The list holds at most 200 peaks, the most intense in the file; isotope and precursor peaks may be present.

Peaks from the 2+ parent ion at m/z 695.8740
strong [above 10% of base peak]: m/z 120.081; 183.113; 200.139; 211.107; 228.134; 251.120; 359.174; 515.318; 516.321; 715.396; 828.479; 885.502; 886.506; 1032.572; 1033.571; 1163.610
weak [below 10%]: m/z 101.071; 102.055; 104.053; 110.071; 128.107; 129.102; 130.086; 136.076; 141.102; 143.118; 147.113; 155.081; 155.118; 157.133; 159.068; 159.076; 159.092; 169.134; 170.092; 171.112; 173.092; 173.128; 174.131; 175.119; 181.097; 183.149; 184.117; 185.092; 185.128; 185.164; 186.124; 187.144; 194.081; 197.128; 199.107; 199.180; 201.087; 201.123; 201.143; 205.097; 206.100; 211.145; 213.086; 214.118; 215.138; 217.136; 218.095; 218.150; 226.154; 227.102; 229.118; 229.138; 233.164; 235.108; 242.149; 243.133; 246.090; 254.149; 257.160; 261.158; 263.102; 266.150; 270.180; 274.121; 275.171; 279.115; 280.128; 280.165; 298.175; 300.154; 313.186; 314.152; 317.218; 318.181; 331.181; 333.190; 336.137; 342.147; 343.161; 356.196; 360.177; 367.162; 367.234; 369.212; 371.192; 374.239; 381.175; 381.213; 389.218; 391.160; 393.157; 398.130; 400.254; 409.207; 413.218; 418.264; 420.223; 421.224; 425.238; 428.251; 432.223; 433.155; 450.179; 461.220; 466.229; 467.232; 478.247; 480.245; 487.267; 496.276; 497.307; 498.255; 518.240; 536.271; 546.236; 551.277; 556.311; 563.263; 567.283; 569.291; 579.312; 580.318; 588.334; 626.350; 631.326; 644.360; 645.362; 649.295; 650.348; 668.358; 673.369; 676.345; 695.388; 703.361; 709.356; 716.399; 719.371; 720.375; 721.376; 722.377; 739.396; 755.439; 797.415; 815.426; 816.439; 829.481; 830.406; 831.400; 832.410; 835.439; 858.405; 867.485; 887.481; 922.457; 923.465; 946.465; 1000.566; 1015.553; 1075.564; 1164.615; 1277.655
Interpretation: LNMFGLAEPTVAK
How sure: almost certain
Mods: none
Elemental formula: C63H103N15O18S
Explained intensity: 72%
Backbone bonds with an ion: 12 of 12
Peaks accounted for: y(1) 147.113, y(2) 218.150, y(3) 317.218, y(4) 418.264, y(5) 515.318, y(6) 644.360, y(7) 715.396, y(8) 828.479, y(9) 885.502, y(10) 1032.572, y(11) 1163.610, y(12) 1277.655, b(2) 228.134, b(3) 359.174, b(5) 563.263, b(6) 676.345, y(1)-H2O 129.102, y(1)-NH3 130.086, y(2)-NH3 201.123, y(4)-H2O 400.254, y(5)-H2O 497.307, y(6)-H2O 626.350, y(9)-H2O 867.485, b(2)-NH3 211.107, b(3)-NH3 342.147, b(5)-NH3 546.236, a(2) 200.139, a(3) 331.181, int GL-CO 143.118, int LA-CO 157.133, int GL 171.112, int AE-CO 173.092, int PT-H2O 181.097, int LA 185.128, int PT 199.107, int AE 201.087, int FG 205.097, int NM-CO 218.095, int EP 227.102, int GLA 242.149, int NM 246.090, int MF-CO 251.120, int MF 279.115, int PTV-H2O 280.165, int PTV 298.175, int FGL 318.181, int MFG 336.137, int PTVA 369.212, int GLAE 371.192, int FGLA 389.218, int NMF 393.157, int NMFG 450.179, Imm-E 102.055, Imm-M 104.053, Imm-F 120.081, a(2) M+1 201.143, b(2) M+1 229.138, b(3) M+1 360.177, y(5) M+1 516.321, y(6) M+1 645.362, y(7) M+1 716.399, y(8) M+1 829.481, y(9) M+1 886.506, y(10) M+1 1033.571, y(11) M+1 1164.615

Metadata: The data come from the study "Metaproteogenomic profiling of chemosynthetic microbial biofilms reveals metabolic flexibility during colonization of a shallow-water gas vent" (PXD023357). The sample: organism: microbial mat metagenome (Epsilon- and Gammaproteobacteria); material: filamentous microbial biofilm; setting: shallow-water marine gas vent, about 3 m depth; extract: total protein, Laemmli buffer and urea, in-gel trypsin digest; method: label-free nanoLC-MS/MS, C18, Q Exactive HF, data-dependent acquisition. Digested with trypsin.